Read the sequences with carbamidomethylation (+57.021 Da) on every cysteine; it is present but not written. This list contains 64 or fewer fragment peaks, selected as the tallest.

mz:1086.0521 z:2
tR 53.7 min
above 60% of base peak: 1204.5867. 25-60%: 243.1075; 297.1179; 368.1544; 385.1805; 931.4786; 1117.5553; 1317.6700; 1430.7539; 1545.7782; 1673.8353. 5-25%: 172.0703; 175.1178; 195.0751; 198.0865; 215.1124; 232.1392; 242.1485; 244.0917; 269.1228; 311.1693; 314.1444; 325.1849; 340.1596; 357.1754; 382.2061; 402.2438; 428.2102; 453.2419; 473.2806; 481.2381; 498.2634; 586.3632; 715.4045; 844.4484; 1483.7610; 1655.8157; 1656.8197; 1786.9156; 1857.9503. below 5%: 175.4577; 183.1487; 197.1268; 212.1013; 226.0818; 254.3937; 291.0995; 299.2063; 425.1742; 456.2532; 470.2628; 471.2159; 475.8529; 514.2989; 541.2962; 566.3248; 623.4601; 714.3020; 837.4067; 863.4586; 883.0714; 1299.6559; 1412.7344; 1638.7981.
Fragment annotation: b(2) = 172.0703, y(1) = 175.1178, a(3) = 215.1124, b(3)-NH3 = 226.0818, y(2) = 232.1392, int. IQ = 242.1485, b(3) = 243.1075, int. QD = 244.0917, b(4)-NH3 = 297.1179, b(4) = 314.1444, int. IQD = 357.1754, b(5)-NH3 = 368.1544, b(5) = 385.1805, y(4) = 402.2438, int. AIQD = 428.2102, y(5)-NH3 = 456.2532, y(5) = 473.2806, b(6)-NH3 = 481.2381, b(6) = 498.2634, y(6) = 586.3632, y(7) = 715.4045, b(9)-NH3 = 837.4067, y(8) = 844.4484, y(9) = 931.4786, y(10) = 1117.5553, y(11) = 1204.5867, y(12)-H2O = 1299.6559, y(12) = 1317.6700, y(13)-H2O = 1412.7344, y(13) = 1430.7539, y(14) = 1545.7782, y(15)-H2O = 1655.8157, y(15)-NH3 = 1656.8197, y(15) = 1673.8353, y(16) = 1786.9156, y(17) = 1857.9503
Possible identities:
  GNAAAIQDLISWSEEIAGLGR - confident, 98%
Modified residues: none
Protein: DNA polymerase III gamma/tau subunits-like protein (Fjoh_0985, A5FL99)
Protein positions: 273-293
Taxon: Flavobacterium johnsoniae
Observed mass: 2170.090 Da
Stretches of unproven order: G1-N2, G18-L19

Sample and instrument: Organism of origin: Flavobacterium johnsoniae UW101. The sample: strain: UW101; material: soluble fraction; extract: SDS-PAGE gel bands, trypsin digest. Protease: trypsin. The data come from Orbitrap Fusion Lumos.